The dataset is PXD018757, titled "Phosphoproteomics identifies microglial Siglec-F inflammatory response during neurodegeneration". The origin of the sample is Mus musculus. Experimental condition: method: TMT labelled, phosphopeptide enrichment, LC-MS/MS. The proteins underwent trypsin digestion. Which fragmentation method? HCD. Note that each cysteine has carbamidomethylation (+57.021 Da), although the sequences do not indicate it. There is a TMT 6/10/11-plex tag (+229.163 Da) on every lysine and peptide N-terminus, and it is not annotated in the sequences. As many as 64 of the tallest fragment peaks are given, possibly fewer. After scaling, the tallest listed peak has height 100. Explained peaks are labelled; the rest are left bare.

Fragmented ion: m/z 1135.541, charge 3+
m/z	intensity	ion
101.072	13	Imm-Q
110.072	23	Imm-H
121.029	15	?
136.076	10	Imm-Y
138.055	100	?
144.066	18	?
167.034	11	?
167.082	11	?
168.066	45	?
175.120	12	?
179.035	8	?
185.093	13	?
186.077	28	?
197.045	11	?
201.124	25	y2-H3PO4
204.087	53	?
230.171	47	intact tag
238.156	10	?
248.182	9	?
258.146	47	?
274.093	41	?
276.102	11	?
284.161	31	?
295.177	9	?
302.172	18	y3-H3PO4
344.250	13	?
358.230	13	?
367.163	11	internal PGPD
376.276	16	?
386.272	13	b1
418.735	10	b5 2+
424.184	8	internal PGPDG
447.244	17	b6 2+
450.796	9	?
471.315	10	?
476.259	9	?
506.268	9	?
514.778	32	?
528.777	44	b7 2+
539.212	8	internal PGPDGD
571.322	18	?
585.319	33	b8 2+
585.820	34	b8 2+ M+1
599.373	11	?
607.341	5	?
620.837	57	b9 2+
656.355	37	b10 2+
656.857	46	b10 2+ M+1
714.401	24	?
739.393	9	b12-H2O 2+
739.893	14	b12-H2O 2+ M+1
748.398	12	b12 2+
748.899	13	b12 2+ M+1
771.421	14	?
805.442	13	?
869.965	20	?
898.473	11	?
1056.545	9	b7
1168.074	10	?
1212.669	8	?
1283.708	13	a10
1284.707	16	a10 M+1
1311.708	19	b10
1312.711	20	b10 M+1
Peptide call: RPSHEGYLAAPSLEGPGPDGDGQM[Oxidation]QLVTS[Phospho]L
Posterior probability: 80%
Could also be: RPSHEGYLAAPSLEGPGPDGDGQM[Oxidation]QLVT[Phospho]SL 5%; none of these 15%
Organism: Mus musculus
Measured neutral mass: 3403.601 Da